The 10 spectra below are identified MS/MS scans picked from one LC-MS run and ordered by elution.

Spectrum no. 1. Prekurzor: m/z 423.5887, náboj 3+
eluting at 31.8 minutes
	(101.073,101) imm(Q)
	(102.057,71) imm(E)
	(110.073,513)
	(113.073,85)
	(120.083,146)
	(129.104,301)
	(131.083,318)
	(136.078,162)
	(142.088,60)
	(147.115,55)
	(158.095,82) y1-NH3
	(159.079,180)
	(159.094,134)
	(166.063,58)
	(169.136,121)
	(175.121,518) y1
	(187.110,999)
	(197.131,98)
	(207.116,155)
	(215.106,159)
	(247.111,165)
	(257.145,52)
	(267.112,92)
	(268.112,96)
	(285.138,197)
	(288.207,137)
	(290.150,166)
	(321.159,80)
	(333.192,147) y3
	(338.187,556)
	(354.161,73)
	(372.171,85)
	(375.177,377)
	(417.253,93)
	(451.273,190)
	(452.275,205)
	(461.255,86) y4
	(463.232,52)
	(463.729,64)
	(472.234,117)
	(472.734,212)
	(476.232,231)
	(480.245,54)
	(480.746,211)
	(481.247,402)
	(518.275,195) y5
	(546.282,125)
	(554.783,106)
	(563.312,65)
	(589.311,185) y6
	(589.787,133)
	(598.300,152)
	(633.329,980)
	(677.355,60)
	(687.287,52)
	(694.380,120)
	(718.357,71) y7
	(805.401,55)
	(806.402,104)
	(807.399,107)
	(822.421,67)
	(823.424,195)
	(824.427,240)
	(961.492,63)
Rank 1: IKPVLEAGQSAR (confidence 0.90)
PTMs: none

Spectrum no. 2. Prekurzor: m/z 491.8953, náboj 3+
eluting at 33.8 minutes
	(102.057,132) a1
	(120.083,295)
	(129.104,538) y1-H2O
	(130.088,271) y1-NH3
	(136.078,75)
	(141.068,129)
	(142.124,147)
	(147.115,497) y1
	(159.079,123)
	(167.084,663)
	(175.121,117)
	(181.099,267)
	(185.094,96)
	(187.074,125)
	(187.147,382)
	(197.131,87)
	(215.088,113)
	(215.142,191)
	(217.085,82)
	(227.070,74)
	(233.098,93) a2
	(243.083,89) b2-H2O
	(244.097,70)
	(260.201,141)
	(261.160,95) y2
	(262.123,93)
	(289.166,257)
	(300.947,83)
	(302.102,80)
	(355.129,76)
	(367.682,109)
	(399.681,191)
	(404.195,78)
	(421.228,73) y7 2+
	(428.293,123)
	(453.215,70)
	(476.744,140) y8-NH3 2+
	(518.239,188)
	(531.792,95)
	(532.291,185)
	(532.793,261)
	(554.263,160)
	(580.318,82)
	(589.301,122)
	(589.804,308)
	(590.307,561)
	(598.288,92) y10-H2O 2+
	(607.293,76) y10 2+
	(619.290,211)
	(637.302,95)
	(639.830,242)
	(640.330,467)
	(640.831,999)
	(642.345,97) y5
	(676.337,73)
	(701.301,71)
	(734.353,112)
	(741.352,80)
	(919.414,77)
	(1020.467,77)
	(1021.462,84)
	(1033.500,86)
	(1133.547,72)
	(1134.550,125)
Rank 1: EMEDQAQHMLNK (confidence 0.90)
PTMs: none
Further peaks fit a co-eluting peptide: FKDADVPM[+15.9949]TYDR [z=3] - 175.121 -> y1 | 453.215 -> y3 | 554.263 -> y4 | 676.337 -> b6 | 701.301 -> y5

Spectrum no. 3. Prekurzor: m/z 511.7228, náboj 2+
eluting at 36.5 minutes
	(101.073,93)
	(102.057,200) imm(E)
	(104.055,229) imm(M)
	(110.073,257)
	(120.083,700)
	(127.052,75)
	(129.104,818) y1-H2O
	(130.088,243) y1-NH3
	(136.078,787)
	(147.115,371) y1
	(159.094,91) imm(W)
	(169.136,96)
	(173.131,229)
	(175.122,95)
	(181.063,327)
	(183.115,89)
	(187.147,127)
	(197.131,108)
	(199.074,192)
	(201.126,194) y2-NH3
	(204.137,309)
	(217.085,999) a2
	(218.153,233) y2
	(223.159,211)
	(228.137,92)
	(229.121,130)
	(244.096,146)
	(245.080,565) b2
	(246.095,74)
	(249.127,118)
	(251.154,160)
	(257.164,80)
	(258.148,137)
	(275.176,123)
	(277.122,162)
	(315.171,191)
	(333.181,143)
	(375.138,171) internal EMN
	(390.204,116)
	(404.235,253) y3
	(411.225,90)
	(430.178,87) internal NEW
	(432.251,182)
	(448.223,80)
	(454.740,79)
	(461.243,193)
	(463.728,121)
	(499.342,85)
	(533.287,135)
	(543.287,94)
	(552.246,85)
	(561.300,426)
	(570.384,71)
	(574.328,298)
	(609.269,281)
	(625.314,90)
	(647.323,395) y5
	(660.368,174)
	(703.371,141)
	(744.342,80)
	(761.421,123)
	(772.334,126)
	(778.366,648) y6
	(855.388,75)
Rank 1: DEMNEWAK (confidence 0.98)
PTMs: none
Further peaks fit a co-eluting peptide: HIGEDGYTVEVEGK [z=3] - 204.137 -> y2 | 251.154 -> b2 | 333.181 -> y3 | 432.251 -> y4 | 552.246 -> b5 | 609.269 -> b6 | 660.368 -> y6 | 772.334 -> b7

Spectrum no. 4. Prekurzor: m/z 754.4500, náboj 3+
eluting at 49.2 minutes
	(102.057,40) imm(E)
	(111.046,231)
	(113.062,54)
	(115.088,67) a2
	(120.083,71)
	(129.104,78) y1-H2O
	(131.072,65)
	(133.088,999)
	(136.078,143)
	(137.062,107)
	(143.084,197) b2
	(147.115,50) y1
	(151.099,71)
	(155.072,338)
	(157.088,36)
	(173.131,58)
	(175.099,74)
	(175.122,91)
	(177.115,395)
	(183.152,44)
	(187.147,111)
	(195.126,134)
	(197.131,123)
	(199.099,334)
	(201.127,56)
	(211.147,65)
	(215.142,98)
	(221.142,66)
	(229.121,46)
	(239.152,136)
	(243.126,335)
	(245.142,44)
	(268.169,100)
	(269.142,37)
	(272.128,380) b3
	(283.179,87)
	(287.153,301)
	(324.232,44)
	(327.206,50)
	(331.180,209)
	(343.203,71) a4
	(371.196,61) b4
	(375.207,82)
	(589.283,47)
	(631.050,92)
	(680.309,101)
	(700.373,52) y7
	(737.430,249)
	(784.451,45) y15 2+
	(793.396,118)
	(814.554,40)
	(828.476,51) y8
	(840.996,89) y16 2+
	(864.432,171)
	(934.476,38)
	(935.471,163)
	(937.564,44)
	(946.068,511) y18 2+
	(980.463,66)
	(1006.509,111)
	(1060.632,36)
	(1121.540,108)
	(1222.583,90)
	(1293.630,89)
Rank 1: AAEVPIIVAVNKIDKPAANAEK (confidence 0.90)
PTMs: none
Further peaks fit a co-eluting peptide: LTATDAAAINEFDR [z=2] - 175.122 -> y1 | 215.142 -> b2 | 680.309 -> y5 | 793.396 -> y6 | 864.432 -> y7 | 935.471 -> y8 | 1006.509 -> y9 | 1121.540 -> y10 | 1222.583 -> y11 | 1293.630 -> y12

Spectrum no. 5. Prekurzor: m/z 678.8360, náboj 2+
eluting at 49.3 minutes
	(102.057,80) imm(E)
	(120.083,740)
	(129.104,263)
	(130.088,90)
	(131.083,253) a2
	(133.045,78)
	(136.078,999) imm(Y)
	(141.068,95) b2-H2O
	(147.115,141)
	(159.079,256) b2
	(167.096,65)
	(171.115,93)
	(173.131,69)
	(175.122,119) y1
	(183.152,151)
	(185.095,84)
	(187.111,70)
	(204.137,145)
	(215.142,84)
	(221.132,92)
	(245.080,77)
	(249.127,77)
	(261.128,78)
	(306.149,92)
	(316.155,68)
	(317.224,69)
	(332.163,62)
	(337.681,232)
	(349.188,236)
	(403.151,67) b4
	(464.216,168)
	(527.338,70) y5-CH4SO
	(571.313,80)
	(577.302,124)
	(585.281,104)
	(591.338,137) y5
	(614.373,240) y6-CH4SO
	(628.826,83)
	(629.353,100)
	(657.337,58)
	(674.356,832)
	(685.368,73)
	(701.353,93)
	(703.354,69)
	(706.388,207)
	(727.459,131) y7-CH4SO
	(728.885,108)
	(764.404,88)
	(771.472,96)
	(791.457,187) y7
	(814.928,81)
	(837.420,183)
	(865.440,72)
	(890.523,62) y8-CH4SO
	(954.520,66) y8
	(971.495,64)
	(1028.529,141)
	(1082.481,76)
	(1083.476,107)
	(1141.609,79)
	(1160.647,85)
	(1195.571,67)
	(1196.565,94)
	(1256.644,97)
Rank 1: GTEDYISGVLM[+15.9949]R (confidence 0.90)
PTMs: oxidation on M11
Further peaks fit a co-eluting peptide: KMNPMVYC[+57.0215]GLYPIDSSR [z=3] - 349.188 -> y3 | 464.216 -> y4 | 577.302 -> y5 | 674.356 -> y6 | 701.353 -> b6 | 837.420 -> y7

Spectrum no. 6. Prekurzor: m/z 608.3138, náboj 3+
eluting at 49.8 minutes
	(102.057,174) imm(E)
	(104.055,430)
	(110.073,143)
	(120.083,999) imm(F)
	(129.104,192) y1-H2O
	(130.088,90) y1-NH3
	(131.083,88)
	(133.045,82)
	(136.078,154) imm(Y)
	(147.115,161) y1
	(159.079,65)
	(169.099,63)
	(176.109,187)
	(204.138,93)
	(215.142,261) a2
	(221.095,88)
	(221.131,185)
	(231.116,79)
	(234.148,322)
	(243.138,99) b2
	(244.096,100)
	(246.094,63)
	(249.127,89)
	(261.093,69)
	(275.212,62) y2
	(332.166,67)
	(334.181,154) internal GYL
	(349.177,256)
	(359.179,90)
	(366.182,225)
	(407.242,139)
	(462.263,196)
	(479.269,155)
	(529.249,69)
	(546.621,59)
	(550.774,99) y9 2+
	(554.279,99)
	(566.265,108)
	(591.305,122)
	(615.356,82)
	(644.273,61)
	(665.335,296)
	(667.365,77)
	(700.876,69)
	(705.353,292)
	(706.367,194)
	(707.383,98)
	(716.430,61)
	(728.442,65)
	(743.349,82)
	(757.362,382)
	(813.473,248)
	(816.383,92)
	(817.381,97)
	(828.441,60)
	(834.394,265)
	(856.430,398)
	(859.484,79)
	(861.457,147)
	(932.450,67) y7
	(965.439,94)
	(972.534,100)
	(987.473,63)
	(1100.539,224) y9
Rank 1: LEGYLFPATYDYDKK (confidence 0.90)
PTMs: none
Further peaks fit a co-eluting peptide: IDHLYDVMENEIDSK [z=3] - 234.148 -> y2 | 349.177 -> y3 | 366.182 -> b3 | 462.263 -> y4 | 479.269 -> b4 | 591.305 -> y5 | 705.353 -> y6 | 757.362 -> b6 | 834.394 -> y7 | 856.430 -> b7 | 965.439 -> y8 | 987.473 -> b8

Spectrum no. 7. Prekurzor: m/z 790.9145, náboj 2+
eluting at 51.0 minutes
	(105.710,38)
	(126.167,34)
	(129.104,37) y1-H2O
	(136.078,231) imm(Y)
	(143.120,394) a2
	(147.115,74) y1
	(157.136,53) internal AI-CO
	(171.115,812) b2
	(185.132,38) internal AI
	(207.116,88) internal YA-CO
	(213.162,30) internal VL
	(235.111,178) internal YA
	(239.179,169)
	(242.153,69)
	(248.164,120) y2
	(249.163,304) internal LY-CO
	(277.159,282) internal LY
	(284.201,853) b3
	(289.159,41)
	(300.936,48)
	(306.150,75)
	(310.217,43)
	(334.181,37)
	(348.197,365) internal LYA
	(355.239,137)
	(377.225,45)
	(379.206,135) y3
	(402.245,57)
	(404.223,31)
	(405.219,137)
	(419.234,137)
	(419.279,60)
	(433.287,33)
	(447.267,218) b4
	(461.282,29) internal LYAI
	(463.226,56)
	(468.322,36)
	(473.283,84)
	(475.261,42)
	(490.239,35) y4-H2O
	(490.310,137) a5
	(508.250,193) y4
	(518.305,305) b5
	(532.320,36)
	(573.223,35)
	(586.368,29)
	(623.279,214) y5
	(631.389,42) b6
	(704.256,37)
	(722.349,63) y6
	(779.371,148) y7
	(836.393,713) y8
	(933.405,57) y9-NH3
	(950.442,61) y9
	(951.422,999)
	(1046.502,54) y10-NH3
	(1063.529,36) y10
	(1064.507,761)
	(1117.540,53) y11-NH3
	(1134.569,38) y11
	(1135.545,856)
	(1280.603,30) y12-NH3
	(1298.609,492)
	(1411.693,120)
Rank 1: AVLYAINGGVDEMTK (confidence 0.99)
PTMs: none

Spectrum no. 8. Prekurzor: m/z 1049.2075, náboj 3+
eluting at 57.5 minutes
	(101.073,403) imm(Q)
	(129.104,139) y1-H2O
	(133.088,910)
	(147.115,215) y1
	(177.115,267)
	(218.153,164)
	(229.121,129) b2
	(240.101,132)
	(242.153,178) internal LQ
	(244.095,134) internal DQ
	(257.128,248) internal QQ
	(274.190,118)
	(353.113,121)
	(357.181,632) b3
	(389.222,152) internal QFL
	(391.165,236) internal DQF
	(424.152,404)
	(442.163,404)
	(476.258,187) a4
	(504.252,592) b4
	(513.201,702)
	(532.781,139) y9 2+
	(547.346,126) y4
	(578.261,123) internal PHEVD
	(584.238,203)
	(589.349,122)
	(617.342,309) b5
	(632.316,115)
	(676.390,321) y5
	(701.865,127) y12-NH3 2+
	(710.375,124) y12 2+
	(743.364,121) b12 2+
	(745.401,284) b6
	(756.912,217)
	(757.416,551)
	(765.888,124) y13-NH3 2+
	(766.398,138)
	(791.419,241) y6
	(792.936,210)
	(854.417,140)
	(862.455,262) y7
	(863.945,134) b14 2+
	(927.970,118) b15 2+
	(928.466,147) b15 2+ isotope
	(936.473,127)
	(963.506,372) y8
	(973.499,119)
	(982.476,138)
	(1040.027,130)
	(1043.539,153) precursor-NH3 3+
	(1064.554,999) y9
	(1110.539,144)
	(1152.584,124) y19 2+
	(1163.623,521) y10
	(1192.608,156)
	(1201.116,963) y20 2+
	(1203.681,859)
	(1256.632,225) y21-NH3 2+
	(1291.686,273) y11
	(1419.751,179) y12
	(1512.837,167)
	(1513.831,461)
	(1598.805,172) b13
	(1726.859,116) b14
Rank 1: IDQFLQPHEVDYLQQQVTTADEMLRK (confidence 0.99)
PTMs: none

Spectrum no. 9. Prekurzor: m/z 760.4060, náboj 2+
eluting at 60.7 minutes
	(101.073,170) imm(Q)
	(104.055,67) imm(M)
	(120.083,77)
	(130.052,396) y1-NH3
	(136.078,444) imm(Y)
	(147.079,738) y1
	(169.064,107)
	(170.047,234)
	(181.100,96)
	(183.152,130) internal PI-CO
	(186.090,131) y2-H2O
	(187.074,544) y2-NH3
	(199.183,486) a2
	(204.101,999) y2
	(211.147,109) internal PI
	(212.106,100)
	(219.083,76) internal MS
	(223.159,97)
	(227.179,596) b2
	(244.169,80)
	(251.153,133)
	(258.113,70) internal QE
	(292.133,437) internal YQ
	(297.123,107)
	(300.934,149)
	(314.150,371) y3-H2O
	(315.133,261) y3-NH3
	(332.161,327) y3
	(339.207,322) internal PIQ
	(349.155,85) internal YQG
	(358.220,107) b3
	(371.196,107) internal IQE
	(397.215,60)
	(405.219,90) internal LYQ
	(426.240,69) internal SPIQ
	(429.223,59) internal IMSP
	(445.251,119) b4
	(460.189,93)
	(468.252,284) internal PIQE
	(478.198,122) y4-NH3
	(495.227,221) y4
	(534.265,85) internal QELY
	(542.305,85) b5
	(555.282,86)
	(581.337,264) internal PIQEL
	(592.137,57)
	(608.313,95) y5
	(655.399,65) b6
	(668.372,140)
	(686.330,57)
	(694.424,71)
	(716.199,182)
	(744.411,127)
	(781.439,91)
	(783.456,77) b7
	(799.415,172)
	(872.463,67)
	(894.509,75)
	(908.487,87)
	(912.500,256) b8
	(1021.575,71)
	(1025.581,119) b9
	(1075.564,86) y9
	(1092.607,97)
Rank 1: IIMSPIQELYQGQ (confidence 0.99)
PTMs: none

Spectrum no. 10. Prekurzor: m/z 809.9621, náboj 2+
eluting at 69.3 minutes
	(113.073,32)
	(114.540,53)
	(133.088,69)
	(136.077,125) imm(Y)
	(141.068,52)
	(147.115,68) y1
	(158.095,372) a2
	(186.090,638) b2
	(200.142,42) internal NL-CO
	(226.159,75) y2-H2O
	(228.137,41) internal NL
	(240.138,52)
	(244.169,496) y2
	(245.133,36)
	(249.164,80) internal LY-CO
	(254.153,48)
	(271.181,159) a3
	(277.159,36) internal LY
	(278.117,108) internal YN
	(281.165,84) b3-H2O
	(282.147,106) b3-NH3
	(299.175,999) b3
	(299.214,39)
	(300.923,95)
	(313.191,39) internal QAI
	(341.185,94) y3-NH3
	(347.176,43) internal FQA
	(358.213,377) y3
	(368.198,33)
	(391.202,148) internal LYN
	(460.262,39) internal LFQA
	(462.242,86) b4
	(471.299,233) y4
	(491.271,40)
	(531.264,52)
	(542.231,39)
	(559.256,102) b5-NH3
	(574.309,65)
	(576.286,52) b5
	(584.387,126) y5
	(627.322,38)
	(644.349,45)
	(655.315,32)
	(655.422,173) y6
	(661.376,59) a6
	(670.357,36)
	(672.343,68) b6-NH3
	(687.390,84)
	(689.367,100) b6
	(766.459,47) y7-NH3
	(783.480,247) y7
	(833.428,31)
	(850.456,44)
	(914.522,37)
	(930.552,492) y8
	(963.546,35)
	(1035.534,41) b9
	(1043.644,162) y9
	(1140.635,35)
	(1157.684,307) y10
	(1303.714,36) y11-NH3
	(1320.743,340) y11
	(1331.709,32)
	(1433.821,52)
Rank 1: NALYNLFQAILNPK (confidence 0.99)
PTMs: none

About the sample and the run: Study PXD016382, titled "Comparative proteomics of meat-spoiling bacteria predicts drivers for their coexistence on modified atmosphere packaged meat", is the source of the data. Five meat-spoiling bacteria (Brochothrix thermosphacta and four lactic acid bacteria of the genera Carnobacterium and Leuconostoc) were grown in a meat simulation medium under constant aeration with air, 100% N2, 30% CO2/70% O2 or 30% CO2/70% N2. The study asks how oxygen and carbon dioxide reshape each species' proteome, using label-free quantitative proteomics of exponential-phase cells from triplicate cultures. Experimental condition: material: bacterial cells; medium: meat simulation medium; time: exponential growth phase. The proteins underwent trypsin digestion. How were the spectra acquired? On Q Exactive HF-X, using HCD.